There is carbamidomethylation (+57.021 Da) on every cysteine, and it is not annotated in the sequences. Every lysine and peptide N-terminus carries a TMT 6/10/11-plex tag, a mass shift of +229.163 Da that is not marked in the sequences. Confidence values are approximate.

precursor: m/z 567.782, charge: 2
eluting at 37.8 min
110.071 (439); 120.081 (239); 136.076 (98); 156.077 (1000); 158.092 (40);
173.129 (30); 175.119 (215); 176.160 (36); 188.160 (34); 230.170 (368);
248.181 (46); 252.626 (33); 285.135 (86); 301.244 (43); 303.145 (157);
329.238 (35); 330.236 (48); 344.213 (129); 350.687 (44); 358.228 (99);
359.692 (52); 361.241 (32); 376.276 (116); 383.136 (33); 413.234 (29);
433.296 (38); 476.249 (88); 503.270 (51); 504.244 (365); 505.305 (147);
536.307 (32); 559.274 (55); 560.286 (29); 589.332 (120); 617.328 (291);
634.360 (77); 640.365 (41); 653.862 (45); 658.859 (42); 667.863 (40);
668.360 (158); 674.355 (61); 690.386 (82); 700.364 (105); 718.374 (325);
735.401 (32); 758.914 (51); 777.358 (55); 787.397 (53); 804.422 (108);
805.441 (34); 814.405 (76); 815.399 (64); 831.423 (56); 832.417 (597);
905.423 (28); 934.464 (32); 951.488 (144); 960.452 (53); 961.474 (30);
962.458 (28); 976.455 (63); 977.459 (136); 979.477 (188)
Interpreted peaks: y1 = 156.077 | y2 = 303.145 | b1 = 344.213 | b2 = 504.244 | b3 = 617.328 | b4 = 718.374 | b5 = 832.417 | y2-H2O = 285.135 | b4-H2O = 700.364 | b5-H2O = 814.405 | b5-NH3 = 815.399 | b6-H2O = 961.474 | b6-NH3 = 962.458 | a2 = 476.249 | a3 = 589.332 | a5 = 804.422 | imm H = 110.071 | imm F = 120.081 | cleaved tag = 230.170
Proposed peptide: NCLTNFH
Confidence in the match: 0.99
Alternatives: -
PTMs: only the fixed ones | Molecular formula: C46[13C]4H76N13[15N]O14S | Monoisotopic mass: 1133.5491 Da | Cleavages seen: 6 of 6 | Neutral mass: 1133.549 Da | Specificity: one end was not made by the enzyme

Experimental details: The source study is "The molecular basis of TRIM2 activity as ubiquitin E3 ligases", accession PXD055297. Species listed for the study: Homo sapiens and Mus musculus. Sample conditions: method: TMT isobaric labelling, high pH reversed-phase fractionation, nanoLC-MS/MS DDA; fraction: fraction 10. Digested with trypsin. Fragmented by HCD.